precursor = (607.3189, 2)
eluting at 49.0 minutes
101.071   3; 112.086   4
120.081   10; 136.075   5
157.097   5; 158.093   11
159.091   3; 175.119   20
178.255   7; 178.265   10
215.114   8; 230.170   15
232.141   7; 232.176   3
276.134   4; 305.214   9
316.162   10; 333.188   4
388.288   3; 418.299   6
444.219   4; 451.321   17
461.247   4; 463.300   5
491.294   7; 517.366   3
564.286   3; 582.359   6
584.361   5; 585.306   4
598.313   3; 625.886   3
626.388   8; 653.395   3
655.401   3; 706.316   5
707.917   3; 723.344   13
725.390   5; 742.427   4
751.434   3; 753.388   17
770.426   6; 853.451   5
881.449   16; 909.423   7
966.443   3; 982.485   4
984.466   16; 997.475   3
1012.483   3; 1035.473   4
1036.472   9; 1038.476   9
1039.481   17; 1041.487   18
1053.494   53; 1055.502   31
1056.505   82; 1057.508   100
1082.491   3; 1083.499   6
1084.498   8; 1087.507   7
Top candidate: (+304.21)-WDFQTGR
ID confidence: 0.99
Mods: a TMTpro tag on the N-terminus
Molecular formula: C49[13C]7H81N13[15N]2O15
Error: +1.7 ppm
Bond coverage: 5 of 6
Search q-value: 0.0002
Source protein: Pyruvate dehydrogenase phosphatase regulatory subunit, mitochondrial (Pdpr, Q7TSQ8)
Organism: Mus musculus
Measured neutral mass: 1212.623 Da
Residues whose order the peaks leave open: D2-F3
Peaks accounted for:
y1: 175.119
y2: 232.141
y3: 333.188
y4: 461.247
y6: 723.344
b1: 491.294
b3: 753.388
b4: 881.449
y1-NH3: 158.093
y2-NH3: 215.114
y3-NH3: 316.162
y4-NH3: 444.219
y6-NH3: 706.316
a1: 463.300
a3: 725.390
a4: 853.451
p-H2O²⁺: 598.313
immonium Q: 101.071
immonium R-NH3: 112.086
immonium F: 120.081
immonium W: 159.091
cleaved tag: 305.214

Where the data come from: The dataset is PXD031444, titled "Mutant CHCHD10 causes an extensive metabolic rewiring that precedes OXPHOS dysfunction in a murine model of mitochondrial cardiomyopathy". Sample organism: Mus musculus. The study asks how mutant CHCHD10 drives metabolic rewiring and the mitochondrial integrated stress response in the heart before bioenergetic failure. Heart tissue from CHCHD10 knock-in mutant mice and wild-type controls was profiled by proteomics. The sample: material: heart. The proteins had been digested by trypsin. These are HCD spectra acquired on Orbitrap Fusion Lumos.